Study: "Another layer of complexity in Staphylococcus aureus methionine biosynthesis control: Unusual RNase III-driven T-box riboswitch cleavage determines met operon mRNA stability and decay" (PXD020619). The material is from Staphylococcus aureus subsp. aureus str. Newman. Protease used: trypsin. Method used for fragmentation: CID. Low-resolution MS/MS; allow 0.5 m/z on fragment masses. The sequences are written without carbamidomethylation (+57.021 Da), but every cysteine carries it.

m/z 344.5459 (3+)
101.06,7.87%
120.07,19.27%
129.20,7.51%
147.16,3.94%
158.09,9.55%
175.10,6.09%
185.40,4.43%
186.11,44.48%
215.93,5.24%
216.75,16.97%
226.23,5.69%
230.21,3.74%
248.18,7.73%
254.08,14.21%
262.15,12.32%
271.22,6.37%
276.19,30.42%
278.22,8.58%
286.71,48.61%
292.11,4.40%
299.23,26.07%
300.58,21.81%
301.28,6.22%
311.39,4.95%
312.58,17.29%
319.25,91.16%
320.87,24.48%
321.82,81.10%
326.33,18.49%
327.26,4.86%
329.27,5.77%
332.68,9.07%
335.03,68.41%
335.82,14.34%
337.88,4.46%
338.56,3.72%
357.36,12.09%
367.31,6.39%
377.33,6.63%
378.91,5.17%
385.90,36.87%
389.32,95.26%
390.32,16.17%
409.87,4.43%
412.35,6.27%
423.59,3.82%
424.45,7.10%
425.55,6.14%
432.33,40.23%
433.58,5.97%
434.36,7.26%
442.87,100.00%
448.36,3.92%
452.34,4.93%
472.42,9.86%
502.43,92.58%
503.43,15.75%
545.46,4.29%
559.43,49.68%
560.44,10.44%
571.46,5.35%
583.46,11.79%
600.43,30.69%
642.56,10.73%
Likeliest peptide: FNKPLIATK 0.99
Mods: none
Molecular formula: C49H82N12O12
Calculated monoisotopic mass: 1030.6175 Da
Bond coverage: 8 of 8
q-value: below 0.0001
Order taken from the database: none
Annotated peaks:
mz,ion
147.16,y1
248.18,y2
319.25,y3
432.33,y4
216.75,y4++
545.46,y5
642.56,y6
321.82,y6++
385.90,y7++
442.87,y8++
262.15,b2
600.43,b5
300.58,b5++
357.36,b6++
129.20,y1-H2O
230.21,y2-H2O
120.07,Imm-F